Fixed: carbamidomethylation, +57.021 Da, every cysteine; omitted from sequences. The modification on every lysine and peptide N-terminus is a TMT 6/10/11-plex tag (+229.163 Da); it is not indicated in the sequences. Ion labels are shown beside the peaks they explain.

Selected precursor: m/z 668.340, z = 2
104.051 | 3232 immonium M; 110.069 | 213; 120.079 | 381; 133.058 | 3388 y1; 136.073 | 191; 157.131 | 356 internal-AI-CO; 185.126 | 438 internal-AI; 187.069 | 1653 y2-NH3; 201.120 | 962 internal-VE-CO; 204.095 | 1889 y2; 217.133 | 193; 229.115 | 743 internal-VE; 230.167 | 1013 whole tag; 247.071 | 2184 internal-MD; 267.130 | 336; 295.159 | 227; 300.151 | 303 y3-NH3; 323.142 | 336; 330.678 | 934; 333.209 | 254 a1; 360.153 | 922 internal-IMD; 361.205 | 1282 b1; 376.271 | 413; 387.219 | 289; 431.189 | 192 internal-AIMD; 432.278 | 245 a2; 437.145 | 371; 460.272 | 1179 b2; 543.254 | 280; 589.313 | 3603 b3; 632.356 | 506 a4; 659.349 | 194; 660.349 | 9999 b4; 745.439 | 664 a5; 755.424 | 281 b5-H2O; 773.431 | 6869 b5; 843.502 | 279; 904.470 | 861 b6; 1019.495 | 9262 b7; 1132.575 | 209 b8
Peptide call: MVEAIMDLAN
Confidence in the match: 0.90
Theoretical neutral mass: 1334.6777 Da | Bonds covered: 9 of 9 | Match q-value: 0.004 | Neutral mass: 1334.665 Da

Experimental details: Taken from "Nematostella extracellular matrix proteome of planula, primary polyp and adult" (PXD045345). Source organism: Nematostella vectensis. Sample details: material: decellularized mesoglea (extracellular matrix). The peptides result from digestion with trypsin. MS used: Q Exactive.